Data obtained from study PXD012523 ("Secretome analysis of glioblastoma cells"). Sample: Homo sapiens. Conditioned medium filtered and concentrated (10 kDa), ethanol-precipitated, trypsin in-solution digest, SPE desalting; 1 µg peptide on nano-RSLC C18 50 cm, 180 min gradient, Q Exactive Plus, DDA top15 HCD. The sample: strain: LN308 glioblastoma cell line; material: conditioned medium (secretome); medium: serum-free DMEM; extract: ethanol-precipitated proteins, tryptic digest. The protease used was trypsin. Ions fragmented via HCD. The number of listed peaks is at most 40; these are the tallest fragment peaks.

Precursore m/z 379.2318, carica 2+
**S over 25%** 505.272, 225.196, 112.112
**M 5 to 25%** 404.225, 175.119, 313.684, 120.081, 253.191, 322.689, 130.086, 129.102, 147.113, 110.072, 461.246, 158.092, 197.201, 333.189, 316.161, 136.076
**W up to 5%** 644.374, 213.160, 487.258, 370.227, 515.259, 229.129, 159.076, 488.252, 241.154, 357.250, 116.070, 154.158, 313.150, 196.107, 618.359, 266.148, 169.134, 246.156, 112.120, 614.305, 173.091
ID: (+26)-LLTASAR
Confidence in the match: more likely than not
Observed mass: 756.449 Da
Annotated peaks: 175.12: y1+ +R, 246.16: y2+ +A, 333.19: y3+ +S, 404.23: y4+ +A, 505.27: y5+ +T, 618.36: y6+ +L, 253.19: b2+ +(+26)-LL, 158.09: y1-NH3+, 229.13: y2-NH3+, 316.16: y3-NH3+, 487.26: y5-H2O+, 112.11: a1+, 225.20: a2+, 370.23: p-H2O++, 159.08: int(AS), 173.09: int(TA)